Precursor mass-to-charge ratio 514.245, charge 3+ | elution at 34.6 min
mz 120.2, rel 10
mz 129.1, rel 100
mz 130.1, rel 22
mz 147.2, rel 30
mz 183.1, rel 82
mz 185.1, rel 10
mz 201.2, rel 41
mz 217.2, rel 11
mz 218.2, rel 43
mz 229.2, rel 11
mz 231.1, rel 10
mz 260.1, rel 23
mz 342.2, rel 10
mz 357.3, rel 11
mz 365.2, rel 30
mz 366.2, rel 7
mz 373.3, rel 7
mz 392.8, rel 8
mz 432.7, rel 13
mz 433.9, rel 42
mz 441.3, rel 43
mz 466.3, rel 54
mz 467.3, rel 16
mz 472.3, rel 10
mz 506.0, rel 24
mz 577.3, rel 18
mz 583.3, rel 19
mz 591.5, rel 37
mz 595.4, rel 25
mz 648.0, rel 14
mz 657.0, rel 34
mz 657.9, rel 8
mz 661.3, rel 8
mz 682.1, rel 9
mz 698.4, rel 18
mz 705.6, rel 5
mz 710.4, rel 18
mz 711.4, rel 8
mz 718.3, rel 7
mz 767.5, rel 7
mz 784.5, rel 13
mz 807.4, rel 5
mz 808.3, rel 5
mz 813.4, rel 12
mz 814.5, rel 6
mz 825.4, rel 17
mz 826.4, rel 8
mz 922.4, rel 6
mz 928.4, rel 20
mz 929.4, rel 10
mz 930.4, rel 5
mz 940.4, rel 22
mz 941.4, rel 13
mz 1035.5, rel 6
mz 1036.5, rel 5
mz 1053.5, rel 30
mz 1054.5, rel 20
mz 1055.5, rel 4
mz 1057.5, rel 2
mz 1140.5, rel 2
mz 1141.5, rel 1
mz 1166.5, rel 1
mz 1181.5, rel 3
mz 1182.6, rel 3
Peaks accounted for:
147.2,y1 +K
218.2,y2 +A
365.2,y3 +F
183.1,y3++
466.3,y4 +T
595.4,y5 +E
710.4,y6 +D
825.4,y7 +D
940.4,y8 +D
1053.5,y9 +L
1181.5,y10 +K
591.5,y10++
657.0,y11++ +M
229.2,b2 +EV
129.1,y1-H2O
577.3,y5-H2O
807.4,y7-H2O
922.4,y8-H2O
1035.5,y9-H2O
648.0,y11-H2O++
342.2,b3-H2O
583.3,b5-H2O
813.4,b7-H2O
928.4,b8-H2O
1057.5,b9-H2O
201.2,a2
120.2,imm. F
366.2,y3 isotope
467.3,y4 isotope
711.4,y6 isotope
814.5,b7-H2O isotope
826.4,y7 isotope
929.4,b8-H2O isotope
941.4,y8 isotope
1054.5,y9 isotope
Peptide call: EVMKLDDDETFAK 0.99
PTMs: none
Calculated mass: 1539.7127 Da
Explained intensity: 70%
Cleavages seen: 11 of 12
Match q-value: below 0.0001
Protein match: Supervillin (Svil, Q8K4L3)
Position in protein: 1254-1266
Neutral mass: 1539.713 Da
Stretches of unproven order: E1-V2

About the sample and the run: This sample is of Mus musculus origin. The sample: strain: TX1072 female embryonic stem cell line or derived clone; material: embryonic stem cell nuclear extract; extract: anti-FLAG immunoprecipitation, on-bead digest. Cleavage enzyme: trypsin. The instrument in this experiment was Orbitrap Fusion; ions were fragmented by HCD. Fragment m/z values are accurate only to about 0.5.